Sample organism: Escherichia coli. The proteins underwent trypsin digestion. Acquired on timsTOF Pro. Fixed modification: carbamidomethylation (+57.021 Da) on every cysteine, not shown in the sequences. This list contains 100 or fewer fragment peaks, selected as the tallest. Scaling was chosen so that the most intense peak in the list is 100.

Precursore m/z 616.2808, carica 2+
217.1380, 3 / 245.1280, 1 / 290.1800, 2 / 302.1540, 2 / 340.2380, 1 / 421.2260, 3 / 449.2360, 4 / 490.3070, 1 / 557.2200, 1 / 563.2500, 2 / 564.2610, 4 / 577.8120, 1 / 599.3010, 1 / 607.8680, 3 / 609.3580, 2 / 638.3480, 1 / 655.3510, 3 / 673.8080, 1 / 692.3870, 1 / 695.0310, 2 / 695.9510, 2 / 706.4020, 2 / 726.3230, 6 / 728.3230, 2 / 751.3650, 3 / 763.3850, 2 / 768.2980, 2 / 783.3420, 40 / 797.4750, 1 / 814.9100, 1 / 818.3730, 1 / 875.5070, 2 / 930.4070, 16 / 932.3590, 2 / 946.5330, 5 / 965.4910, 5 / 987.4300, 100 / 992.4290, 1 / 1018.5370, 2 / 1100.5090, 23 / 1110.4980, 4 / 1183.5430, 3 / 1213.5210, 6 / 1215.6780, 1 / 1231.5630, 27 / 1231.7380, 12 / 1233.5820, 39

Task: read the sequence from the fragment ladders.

Charge 2+ and m/z 616.2808 put the neutral mass of the precursor at 1230.547 Da.

y ladder, starting at 19.018 for water plus a proton, read from the C-terminus:
y 563.2500: +544.2322 = an unresolved gap
y 726.3230: +163.0730 = Y
y 783.3420: +57.0190 = G
y 930.4070: +147.0650 = F
y 987.4300: +57.0230 = G
y 1100.5090: +113.0790 = L/I
Remainder from the last y ion to MH+: 131.05 = M

In the b series, reading runs from the N-terminus and begins at a proton (1.007):
b2 245.1280: +244.1207 = tentatively F + P, or L/I + M, order unknown
b3 302.1540: +57.0260 = G

Together the steps give MLGFGY[544.2322 Da], with each open stretch written as its mass. Read L as L or I.

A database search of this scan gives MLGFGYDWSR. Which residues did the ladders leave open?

The gap of 544.2322 is DWSR, calculated 544.239.
The peptide's calculated mass is 1230.549 Da.

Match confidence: firm
Assignments: {"y4": 563.25, "y5": 726.32, "y6": 783.34, "y7": 930.41, "y8": 987.43, "y9": 1100.51, "b2": 245.13, "b3": 302.15, "a2": 217.14}